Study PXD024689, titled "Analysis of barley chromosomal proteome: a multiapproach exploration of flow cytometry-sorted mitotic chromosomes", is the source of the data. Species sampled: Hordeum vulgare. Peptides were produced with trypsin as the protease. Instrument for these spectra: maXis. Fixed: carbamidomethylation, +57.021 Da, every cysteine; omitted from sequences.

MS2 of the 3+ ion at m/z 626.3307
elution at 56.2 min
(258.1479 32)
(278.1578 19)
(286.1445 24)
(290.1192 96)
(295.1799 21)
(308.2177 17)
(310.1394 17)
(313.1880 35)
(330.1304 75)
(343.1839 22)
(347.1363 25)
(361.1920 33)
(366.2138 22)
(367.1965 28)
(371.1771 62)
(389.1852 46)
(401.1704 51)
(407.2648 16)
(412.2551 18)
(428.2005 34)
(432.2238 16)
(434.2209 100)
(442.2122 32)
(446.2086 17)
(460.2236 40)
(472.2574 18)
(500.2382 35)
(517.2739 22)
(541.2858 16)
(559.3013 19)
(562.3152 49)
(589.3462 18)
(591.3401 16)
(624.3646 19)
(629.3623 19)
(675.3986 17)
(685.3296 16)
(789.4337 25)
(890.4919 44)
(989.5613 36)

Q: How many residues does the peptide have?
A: 18 amino acid residues.

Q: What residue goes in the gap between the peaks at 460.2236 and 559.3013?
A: Observed difference: 99.0777. Matching residue: valine (V). Residue mass: 99.0684.

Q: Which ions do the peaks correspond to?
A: 434.2209 = y4 | 290.1192 = int(SMA) | 330.1304 = int(VDD) | 371.1771 = b4-H2O | 401.1704 = int(AVDD) | 562.3152 = y5 | 389.1852 = b4 | 890.4919 = y8 | 460.2236 = b5 | 989.5613 = y9 | 361.1920 = a4 | 442.2122 = b5-H2O | 258.1479 = b3 | 789.4337 = y7 | 559.3013 = b6 | 675.3986 = y6 | 541.2858 = b6-H2O

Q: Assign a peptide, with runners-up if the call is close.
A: GISMAVDDVVTNLKGMAR (prob. 0.99)

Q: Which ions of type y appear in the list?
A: y4, y5, y6, y7, y8 and y9.

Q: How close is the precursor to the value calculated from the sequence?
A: The theoretical value, m/z 626.3255, yields a relative error of +8.3 ppm.

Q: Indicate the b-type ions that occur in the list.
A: b3, b4, b5 and b6.

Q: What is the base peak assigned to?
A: m/z 434.2209 is y4: the last 4 residues (GMAR), charge 1+.